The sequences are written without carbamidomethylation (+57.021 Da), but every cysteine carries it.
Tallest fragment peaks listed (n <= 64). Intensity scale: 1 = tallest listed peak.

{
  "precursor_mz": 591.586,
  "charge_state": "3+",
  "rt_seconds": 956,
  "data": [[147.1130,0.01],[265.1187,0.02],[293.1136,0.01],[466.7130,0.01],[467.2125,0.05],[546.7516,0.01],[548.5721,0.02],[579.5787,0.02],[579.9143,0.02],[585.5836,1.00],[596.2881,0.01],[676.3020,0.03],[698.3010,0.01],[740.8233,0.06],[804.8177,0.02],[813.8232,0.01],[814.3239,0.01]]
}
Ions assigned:
ion	m/z
y1+	147.11
y6+	698.30
y9++	546.75
y10++	596.29
y11++	676.30
y12++	740.82
y13+++	548.57
b2+	293.11
b13++	813.82
b13-H2O++	804.82
a2+	265.12
precursor-H2O+++	585.58
b13++ iso1	814.32
Best hit: EYECVKEHGDYTDK
Conf.: very likely, 90%
Runners-up: none in contention
Theoretical neutral mass: 1771.7359 Da; Observed mass: 1771.736 Da; Residues whose order the peaks leave open: K6-H8, G9-D13

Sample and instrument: Conditions of this sample: run type: standard. Dissociation method: HCD. Sample: chemically synthesised peptides.